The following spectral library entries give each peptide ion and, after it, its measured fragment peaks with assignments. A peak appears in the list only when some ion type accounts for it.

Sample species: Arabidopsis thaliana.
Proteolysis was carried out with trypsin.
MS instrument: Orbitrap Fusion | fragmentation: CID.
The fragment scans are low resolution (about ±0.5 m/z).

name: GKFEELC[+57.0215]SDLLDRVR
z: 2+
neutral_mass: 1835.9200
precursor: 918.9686
peak_mz: [274.37,430.36,462.29,688.56,704.58,771.52,864.49,910.09,1066.56,1067.41,1292.64,1407.71,1408.69]
rel: [0.26,0.48,0.25,0.60,0.29,1.00,0.38,0.40,0.70,0.53,0.25,0.30,0.29]
assignment: ["y2","y3","b4","y11^2","b6 or b12^2","y6","b7","precursor-H2O^2","b9","b9 13C","b11","b12","b12 13C"]
Conf.: very high

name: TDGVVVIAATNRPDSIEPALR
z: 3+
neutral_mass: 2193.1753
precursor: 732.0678
peak_mz: [274.23,373.24,571.43,720.08,755.99,812.54,862.08,882.51,911.51,953.91,997.56]
rel: [0.09,0.20,0.09,1.00,0.39,0.47,0.52,0.08,0.45,0.08,0.12]
assignment: ["b3","b4","b6","y13^2","y14^2","y15^2","y16^2","y8-H2O","y17^2","b19^2","y9"]
Conf.: very high